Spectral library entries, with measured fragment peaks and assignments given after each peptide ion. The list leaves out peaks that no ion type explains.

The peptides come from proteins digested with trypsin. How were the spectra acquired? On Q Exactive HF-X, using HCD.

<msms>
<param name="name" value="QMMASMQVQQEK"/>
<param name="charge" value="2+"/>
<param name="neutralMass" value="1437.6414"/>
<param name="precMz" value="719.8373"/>
<mass_to_charge>710.832 977.484 374.125 1048.526 356.197 1179.566 260.110 104.055 232.115 890.458 532.284 631.350 759.411 147.115 242.099 391.152 129.104 515.257 404.219 445.161 373.140 742.385 101.073 130.088 532.200 386.213 514.272 387.192 276.158 444.183 258.150</mass_to_charge>
<intensity>100 70 69 68 57 54 47 45 43 40 32 31 30 30 30 25 22 18 18 18 15 15 14 14 13 12 12 12 12 11 11</intensity>
<label>"p-H2O²⁺" "y8" "b3-NH3" "y9" "int(QVQ)" "y10" "b2" "Imm-M" "a2" "y7" "y4" "y5" "y6" "y1" "b2-H2O" "b3" "y1-H2O" "y4-NH3" "y3" "b4-NH3" "b3-H2O" "y6-NH3" "a1" "y1-NH3" "b5-NH3" "y3-H2O" "y4-H2O" "y3-NH3" "y2" "b4-H2O" "y2-H2O"</label>
</msms>
Confidence: confident